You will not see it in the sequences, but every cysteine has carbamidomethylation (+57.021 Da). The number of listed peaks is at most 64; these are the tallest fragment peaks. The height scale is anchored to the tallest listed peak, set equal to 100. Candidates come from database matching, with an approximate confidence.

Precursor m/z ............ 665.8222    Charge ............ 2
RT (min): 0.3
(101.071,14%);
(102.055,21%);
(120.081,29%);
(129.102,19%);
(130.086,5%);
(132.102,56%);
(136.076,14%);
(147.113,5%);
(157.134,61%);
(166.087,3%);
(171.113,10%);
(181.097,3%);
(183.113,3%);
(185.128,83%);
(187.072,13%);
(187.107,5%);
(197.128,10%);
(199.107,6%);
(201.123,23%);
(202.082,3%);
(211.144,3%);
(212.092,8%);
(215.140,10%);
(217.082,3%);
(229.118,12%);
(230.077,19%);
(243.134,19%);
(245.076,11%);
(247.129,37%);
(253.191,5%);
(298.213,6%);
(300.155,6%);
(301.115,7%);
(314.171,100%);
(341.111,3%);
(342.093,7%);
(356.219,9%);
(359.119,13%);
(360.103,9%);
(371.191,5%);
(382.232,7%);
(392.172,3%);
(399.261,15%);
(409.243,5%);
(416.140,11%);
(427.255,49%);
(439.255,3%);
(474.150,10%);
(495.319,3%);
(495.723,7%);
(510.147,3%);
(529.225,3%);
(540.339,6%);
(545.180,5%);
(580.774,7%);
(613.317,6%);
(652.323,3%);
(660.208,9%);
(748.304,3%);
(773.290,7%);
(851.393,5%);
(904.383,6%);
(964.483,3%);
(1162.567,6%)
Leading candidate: ALEIIGENDEDL
Match probability: 0.99
Also possible: none
Modified residues: none
Backbone bonds with an ion: 6 of 11
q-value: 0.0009
Source protein: Histidine--tRNA ligase (hisS, P56455)
Position in protein: 431-442
Organism: Helicobacter pylori
Residues whose order the peaks leave open: A1-L2, G6-E10
Peak labels: y1 (132.102) | y2 (247.129) | y8 (904.383) | b2 (185.128) | b3 (314.171) | b4 (427.255) | b5 (540.339) | y2-H2O (229.118) | y7-H2O (773.290) | b4-H2O (409.243) | a2 (157.134) | a4 (399.261) | int. IG (171.113) | int. GE (187.072) | int. ND-CO (202.082) | int. LE-CO (215.140) | int. DE-CO (217.082) | int. ND (230.077) | int. LE (243.134) | int. DE (245.076) | int. IGE (300.155) | int. GEN (301.115) | int. END-H2O (341.111) | int. DED-H2O (342.093) | int. LEI (356.219) | int. END (359.119) | int. DED (360.103) | int. GEND (416.140) | int. NDED (474.150) | imm E (102.055)

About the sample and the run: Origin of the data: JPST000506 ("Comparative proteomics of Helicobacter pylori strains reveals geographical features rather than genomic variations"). Recorded for this sample: organism: Helicobacter pylori. Digestion: trypsin.